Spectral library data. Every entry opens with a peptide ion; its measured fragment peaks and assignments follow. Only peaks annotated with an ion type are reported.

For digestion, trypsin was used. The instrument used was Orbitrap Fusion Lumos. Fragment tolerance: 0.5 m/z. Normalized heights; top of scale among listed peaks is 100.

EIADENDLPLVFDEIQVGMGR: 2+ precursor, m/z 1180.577
(420.3,6.3%) <y(4)> / (519.4,2.3%) <y(5)> / (647.4,3.7%) <y(6)> / (742.4,2.2%) <y(7)-18> / (760.5,3.2%) <y(7)> / (769.3,5.7%) <b(7)-18> / (787.4,5.7%) <b(7)> / (883.4,2.7%) <b(8)-17> /
(889.6,7.3%) <y(8)> / (1004.6,7.0%) <y(9)> / (1059.6,2.4%) <y(19)^2> / (1151.5,25.1%) <y(10)> / (1250.7,13.6%) <y(11)> / (1363.8,5.1%) <y(12)> / (1442.9,2.5%) <y(13)-18> / (1460.8,100.0%) <y(13)> /
(1574.0,10.8%) <y(14)> / (1688.9,7.7%) <y(15)> / (1802.9,6.2%) <y(16)>
Posterior probability: 0.99

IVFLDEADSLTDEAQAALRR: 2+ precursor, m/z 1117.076
(175.1,5.7%) <y(1)> / (213.2,6.6%) <b(2)> / (360.3,10.4%) <b(3)> / (666.1,100.0%) <y(12)^2> / (714.6,6.1%) <y(6)> / (723.7,6.3%) <y(13)^2> / (758.8,21.1%) <y(14)^2> / (768.6,5.1%) <y(7)-17> /
(785.6,10.9%) <y(7)> / (814.5,5.3%) <y(15)-18^2> / (823.7,72.4%) <y(15)^2> / (881.3,6.7%) <y(16)^2> / (897.6,9.4%) <y(8)-17> / (903.6,6.9%) <b(8)> / (914.6,40.3%) <y(8)> / (1011.4,24.5%) <y(18)^2> /
(1060.8,7.6%) <y(19)^2> / (1085.6,5.7%) <b(10)-18> / (1108.3,38.0%) <parent-18^2> / (1130.6,6.5%) <y(10)> / (1226.7,6.6%) <y(11)-17> / (1313.7,11.8%) <y(12)-17> / (1330.8,19.6%) <y(12)> / (1428.7,13.3%) <y(13)-17> /
(1445.8,5.7%) <y(13)> / (1499.8,11.9%) <y(14)-17> / (1628.8,8.3%) <y(15)-17> / (1743.9,14.1%) <y(16)-17> / (1760.9,4.9%) <y(16)> / (1856.9,5.0%) <y(17)-17>
Posterior probability: 0.99

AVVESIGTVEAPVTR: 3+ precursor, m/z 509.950
(171.2,15.6%) <b(2)> / (236.8,26.7%) <y(4)^2> / (456.4,11.3%) <y(9)-18^2> / (472.4,92.8%) <y(4)> / (486.4,12.8%) <b(5)> / (543.4,57.7%) <y(5)> / (581.4,11.6%) <b(6)-18> / (599.3,10.8%) <b(6)> /
(654.4,12.5%) <y(6)-18> / (672.4,100.0%) <y(6)> / (739.4,20.7%) <b(8)-18> / (757.4,15.3%) <b(8)> / (771.5,19.1%) <y(7)> / (911.5,17.2%) <y(9)-18> / (929.5,32.3%) <y(9)>
Posterior probability: 0.99

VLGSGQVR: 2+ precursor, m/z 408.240
(175.2,2.8%) <y(1)> / (185.2,18.0%) <a(2)> / (213.1,4.8%) <b(2)> / (459.4,3.8%) <y(4)> / (546.3,6.9%) <y(5)> / (585.3,4.4%) <y(6)-18> / (603.4,100.0%) <y(6)> / (716.4,22.6%) <y(7)>
Posterior probability: 0.99

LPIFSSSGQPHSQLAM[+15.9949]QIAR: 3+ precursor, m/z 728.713
(183.2,16.3%) <a(2)> / (211.1,18.9%) <b(2)> / (567.3,10.1%) <b(11)-18^2> / (634.6,27.4%) <y(11)^2> / (691.4,25.2%) <y(19)^3> / (705.4,7.6%) <y(6)> / (770.6,10.7%) <y(14)^2> / (813.9,22.0%) <y(15)^2> /
(818.6,6.4%) <y(7)> / (848.7,12.3%) <y(16)-18^2> / (857.7,50.9%) <y(16)^2> / (913.7,7.6%) <b(17)^2> / (922.2,18.1%) <y(17)-18^2> / (931.2,100.0%) <y(17)^2> / (946.6,16.5%) <y(8)> / (978.8,9.2%) <y(18)-18^2> /
(987.8,37.1%) <y(18)^2> / (1033.6,18.8%) <y(9)> / (1170.7,6.6%) <y(10)> / (1267.7,33.2%) <y(11)>
Posterior probability: 0.99